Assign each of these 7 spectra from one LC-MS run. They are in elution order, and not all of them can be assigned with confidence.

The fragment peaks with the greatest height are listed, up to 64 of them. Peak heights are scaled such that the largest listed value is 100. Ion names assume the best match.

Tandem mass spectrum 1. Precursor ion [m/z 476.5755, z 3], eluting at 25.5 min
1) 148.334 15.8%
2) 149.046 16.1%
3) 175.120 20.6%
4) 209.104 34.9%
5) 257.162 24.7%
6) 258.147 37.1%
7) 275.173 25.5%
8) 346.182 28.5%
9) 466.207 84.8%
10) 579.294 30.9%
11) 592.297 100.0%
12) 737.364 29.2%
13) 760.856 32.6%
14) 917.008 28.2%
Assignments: {"275.173": "y2", "592.297": "y5", "346.182": "y6++", "209.104": "b2", "466.207": "b5", "579.294": "b6", "737.364": "b8", "257.162": "y2-H2O", "258.147": "y2-NH3"}
Proposed peptide: AHEGALTGVTTDQK
Match probability: 90%
Theoretical neutral mass: 1426.7052 Da
Bonds covered: 6 of 13
Source protein: Titin (Ttn, A2ASS6)
Residues: 1829-1842
Order taken from the database: A1-H2, E3-A5, T7-G8, T10-D12, Q13-K14

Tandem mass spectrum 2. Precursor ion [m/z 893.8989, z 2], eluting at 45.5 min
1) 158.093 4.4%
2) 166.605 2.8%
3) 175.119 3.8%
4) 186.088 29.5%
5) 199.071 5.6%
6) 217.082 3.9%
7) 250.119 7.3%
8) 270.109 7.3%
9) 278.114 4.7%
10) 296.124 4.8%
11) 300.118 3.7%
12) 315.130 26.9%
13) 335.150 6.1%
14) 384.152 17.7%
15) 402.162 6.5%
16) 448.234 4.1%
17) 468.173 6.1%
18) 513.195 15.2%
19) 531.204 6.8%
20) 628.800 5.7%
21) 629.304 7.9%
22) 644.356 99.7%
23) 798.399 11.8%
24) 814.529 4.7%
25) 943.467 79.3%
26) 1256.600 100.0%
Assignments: {"175.119": "y1", "335.150": "y2", "448.234": "y3", "644.356": "y5", "943.467": "y8", "1256.600": "y11", "628.800": "y11++", "186.088": "b2", "315.130": "b3", "402.162": "b4", "531.204": "b5", "384.152": "b4-H2O", "513.195": "b5-H2O", "158.093": "a2", "199.071": "int(ES-H2O)", "217.082": "int(ES)", "300.118": "int(PSD)", "629.304": "y11++ iso1"}
Proposed peptide: (cam)-AGESEPSEPSDPVLC(cam)R
Match probability: 70%

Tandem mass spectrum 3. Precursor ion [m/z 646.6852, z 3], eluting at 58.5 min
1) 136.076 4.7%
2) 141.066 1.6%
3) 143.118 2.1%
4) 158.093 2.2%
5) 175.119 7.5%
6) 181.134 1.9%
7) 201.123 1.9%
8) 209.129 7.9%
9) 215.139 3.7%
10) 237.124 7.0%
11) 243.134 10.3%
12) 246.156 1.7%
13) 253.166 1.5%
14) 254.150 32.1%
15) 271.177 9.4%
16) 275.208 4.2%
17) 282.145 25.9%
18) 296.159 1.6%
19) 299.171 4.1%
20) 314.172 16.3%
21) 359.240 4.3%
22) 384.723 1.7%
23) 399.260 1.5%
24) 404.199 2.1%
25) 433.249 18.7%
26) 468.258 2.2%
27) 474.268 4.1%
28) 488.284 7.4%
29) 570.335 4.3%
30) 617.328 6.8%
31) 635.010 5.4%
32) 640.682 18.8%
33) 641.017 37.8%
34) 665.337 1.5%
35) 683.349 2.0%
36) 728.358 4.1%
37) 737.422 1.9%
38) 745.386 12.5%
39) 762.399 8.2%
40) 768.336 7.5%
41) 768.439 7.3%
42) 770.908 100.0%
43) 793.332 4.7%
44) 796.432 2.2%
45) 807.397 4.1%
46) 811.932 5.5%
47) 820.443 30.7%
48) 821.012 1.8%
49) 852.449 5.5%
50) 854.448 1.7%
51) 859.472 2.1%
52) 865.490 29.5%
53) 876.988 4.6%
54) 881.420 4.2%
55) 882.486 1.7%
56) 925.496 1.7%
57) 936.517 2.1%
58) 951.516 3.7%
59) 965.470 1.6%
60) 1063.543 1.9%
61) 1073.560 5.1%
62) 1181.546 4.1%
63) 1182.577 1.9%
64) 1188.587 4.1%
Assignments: {"175.119": "y1", "246.156": "y2", "359.240": "y3", "488.284": "y4", "617.328": "y5", "745.386": "y6", "1073.560": "y9", "1188.587": "y10", "770.908": "y13++", "820.443": "y14++", "876.988": "y15++", "299.171": "b2", "865.490": "b7", "433.249": "b7++", "728.358": "y6-NH3", "762.399": "y13-NH3++", "811.932": "y14-NH3++", "282.145": "b2-NH3", "158.093": "a1", "271.177": "a2", "640.682": "prec-H2O+++", "641.017": "prec-NH3+++", "201.123": "int(SL)", "215.139": "int(EL-CO)", "243.134": "int(EL)", "296.159": "int(ELA-H2O)", "314.172": "int(ELA)", "468.258": "int(PVRD)", "683.349": "int(PVRDQS)"}
Proposed peptide: (cam)-QLVPVRDQSLQEELAR
Match probability: 90%
Theoretical neutral mass: 1937.0330 Da
Bonds covered: 11 of 15
Source protein: Alpha-actinin-2 (Actn2, Q9JI91)
Residues: 616-631
Order taken from the database: P4-R6, Q8-L10

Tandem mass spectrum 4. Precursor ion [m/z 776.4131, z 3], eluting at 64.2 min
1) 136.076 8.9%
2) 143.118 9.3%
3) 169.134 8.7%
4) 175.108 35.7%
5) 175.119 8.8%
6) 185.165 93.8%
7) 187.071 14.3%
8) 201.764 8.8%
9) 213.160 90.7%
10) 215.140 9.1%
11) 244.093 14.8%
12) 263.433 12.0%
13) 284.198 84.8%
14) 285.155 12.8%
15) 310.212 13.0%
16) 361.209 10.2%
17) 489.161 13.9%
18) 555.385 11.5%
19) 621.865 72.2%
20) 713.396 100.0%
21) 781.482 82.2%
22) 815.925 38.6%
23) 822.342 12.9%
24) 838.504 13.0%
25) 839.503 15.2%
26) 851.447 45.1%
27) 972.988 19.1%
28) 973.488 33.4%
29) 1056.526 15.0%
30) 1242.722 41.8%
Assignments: {"555.385": "y5", "781.482": "y7", "1242.722": "y11", "621.865": "y11++", "815.925": "y15++", "851.447": "y16++", "972.988": "y18++", "213.160": "b2", "284.198": "b3", "185.165": "a2", "187.071": "int(GE)", "244.093": "int(NE)", "285.155": "int(AVN)", "310.212": "int(PVL)", "973.488": "y18++ iso1"}
Proposed peptide: VLAVNEAGESDPAH(cam)VPEPVLVK
Match probability: 35%

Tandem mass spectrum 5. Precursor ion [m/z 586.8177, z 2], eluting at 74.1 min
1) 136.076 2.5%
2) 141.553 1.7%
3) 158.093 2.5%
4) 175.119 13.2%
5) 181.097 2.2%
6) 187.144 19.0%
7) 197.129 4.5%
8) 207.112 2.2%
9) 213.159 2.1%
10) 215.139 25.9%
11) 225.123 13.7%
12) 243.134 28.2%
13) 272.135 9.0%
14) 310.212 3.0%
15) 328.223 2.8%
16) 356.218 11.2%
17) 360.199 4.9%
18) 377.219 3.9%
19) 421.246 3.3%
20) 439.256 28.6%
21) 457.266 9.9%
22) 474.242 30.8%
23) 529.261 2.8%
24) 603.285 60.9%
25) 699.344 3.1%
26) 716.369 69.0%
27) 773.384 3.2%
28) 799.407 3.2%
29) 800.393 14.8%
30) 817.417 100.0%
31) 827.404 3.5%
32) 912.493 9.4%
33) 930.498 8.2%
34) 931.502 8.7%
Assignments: {"175.119": "y1", "360.199": "y3", "474.242": "y4", "603.285": "y5", "716.369": "y6", "817.417": "y7", "930.498": "y8", "243.134": "b2", "356.218": "b3", "457.266": "b4", "158.093": "y1-NH3", "272.135": "y2-NH3", "699.344": "y6-NH3", "799.407": "y7-H2O", "800.393": "y7-NH3", "912.493": "y8-H2O", "225.123": "b2-H2O", "439.256": "b4-H2O", "215.139": "a2", "328.223": "a3", "931.502": "y8 iso1"}
Proposed peptide: (fo)-TLLTIENANR
Match probability: 85%
Theoretical neutral mass: 1171.6197 Da
Bonds covered: 7 of 9
Source protein: Titin (Ttn, A2ASS6)
Residues: 28029-28038
Order taken from the database: T1-L2, A8-N9

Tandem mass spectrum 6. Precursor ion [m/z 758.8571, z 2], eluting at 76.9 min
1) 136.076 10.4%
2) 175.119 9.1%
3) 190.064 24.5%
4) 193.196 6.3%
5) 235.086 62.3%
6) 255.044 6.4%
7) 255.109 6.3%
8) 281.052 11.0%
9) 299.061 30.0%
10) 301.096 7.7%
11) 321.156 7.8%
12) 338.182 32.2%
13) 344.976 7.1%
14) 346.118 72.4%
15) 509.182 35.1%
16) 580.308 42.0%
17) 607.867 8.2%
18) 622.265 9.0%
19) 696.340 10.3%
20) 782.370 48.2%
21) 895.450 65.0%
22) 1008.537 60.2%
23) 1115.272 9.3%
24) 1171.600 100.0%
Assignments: {"175.119": "y1", "338.182": "y2", "580.308": "y4", "782.370": "y6", "895.450": "y7", "1008.537": "y8", "1171.600": "y9", "346.118": "b2", "509.182": "b3", "622.265": "b4", "321.156": "y2-NH3", "190.064": "a1", "136.076": "imm(Y)"}
Proposed peptide: (cam)-C(cam)QYILSDLEYR
Match probability: 75%

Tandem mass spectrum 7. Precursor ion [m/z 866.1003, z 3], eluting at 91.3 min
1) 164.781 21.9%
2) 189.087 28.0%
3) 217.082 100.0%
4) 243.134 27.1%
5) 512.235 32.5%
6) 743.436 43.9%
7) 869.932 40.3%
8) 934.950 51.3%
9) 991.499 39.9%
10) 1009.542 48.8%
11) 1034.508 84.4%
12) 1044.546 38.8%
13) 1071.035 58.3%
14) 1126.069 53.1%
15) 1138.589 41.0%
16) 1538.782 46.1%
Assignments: {"743.436": "y6", "1009.542": "y8", "1138.589": "y9", "1538.782": "y13", "869.932": "y15++", "1034.508": "y18++", "217.082": "b2", "512.235": "b5-NH3", "189.087": "a2", "243.134": "int(EL)"}
Proposed peptide: SELQASLEEAEASLEHEEGK(fo)ILR
Match probability: 35%

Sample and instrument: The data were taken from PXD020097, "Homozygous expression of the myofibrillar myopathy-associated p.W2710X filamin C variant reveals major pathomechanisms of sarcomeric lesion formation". Species of origin: Mus musculus. Laser microdissection of type I and II soleus fiber sarcoplasm; formic acid lysis, reduction/alkylation, tryptic digestion; ~200 ng peptides on UltiMate 3000 nano LC coupled to Q Exactive, label-free DDA; Mascot search, spectral counting. Recorded for this sample: material: soleus muscle fiber sarcoplasm, laser-microdissected; extract: tryptic digest. Enzyme: trypsin. Acquisition instrument: Q Exactive.